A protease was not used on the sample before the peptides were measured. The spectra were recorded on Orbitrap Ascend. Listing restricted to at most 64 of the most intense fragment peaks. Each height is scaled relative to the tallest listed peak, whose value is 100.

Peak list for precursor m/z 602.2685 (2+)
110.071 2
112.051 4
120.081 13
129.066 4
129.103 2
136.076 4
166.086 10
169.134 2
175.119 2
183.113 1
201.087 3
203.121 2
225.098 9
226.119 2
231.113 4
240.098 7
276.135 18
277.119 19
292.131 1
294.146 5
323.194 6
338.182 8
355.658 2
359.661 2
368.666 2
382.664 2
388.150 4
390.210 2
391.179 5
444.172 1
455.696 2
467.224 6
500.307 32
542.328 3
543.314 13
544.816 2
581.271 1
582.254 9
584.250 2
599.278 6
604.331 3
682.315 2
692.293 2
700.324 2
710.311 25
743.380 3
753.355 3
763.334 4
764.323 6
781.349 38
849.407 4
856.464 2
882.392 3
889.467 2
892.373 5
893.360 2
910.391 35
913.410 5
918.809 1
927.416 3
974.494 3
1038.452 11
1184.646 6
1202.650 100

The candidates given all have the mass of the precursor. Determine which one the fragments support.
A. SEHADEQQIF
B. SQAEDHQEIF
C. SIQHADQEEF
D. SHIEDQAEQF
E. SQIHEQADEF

SHIEDQAEQF, option D.

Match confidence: 99%
Matched peaks: 166.086 is y1 +F, 294.146 is y2 +Q, 225.098 is b2 +SH, 338.182 is b3 +I, 467.224 is b4 +E, 582.254 is b5 +D, 710.311 is b6 +Q, 355.658 is b6^2+, 781.349 is b7 +A, 391.179 is b7^2+, 910.391 is b8 +E, 455.696 is b8^2+, 1038.452 is b9 +Q, 276.135 is y2-H2O, 277.119 is y2-NH3, 763.334 is b7-H2O, 764.323 is b7-NH3, 382.664 is b7-NH3^2+, 892.373 is b8-H2O, 893.360 is b8-NH3, 682.315 is a6, 753.355 is a7, 882.392 is a8, 201.087 is int(AE), 444.172 is int(EDQA), 110.071 is H immonium, 120.081 is F immonium